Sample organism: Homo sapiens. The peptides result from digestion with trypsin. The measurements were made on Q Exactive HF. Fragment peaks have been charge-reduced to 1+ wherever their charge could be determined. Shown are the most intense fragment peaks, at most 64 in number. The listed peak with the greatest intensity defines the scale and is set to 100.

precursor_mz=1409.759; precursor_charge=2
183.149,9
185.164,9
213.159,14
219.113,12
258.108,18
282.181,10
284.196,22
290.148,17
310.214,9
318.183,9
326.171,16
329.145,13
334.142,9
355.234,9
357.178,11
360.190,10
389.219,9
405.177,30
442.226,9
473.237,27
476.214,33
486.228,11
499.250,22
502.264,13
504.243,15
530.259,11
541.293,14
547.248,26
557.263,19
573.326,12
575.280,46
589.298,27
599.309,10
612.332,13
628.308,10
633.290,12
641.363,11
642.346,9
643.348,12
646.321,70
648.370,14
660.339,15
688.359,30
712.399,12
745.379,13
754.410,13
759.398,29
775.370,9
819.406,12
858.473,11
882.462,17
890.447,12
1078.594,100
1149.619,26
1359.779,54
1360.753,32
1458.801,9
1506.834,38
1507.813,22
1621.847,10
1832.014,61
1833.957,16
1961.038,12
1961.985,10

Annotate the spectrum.
1078.594 = y10, 1832.014 = y17, 1359.779 = y13, 1506.834 = y14, 688.359 = b7, 405.177 = internal AFAD, 759.398 = b8, 589.298 = internal PVYAAS, 473.237 = internal PIDF, 1149.619 = y11, 284.196 = b3, 258.108 = internal ADA, 290.148 = internal AFA, 882.462 = y8, 326.171 = internal VEP, 648.370 = y6, 213.159 = b2, 329.145 = internal ADAA, 502.264 = internal PVYAA, 1961.038 = y18, 357.178 = internal DAAV, 641.363 = internal PIAPVY, 858.473 = b9, 1621.847 = y15, 360.190 = internal PVY, 599.309 = b6-H2O, 282.181 = internal PIA, 185.164 = a2, 389.219 = internal VAFA

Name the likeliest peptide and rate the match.
1. IVAFADAAVEPIDFPIAPVYAASMVLK (98%)

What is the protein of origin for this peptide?
Acetyl-CoA acetyltransferase, mitochondrial (ACAT1, P24752), residues 312 to 338.

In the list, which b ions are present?
b2, b3, b7, b8 and b9.

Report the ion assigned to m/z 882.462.
m/z: 882.462 | Ion: y8 | Description: the last 8 residues (YAASMVLK), charge 1+

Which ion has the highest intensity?
The ion at m/z 1078.594 is y10, corresponding to the last 10 residues (PVYAASMVLK), charge 1+.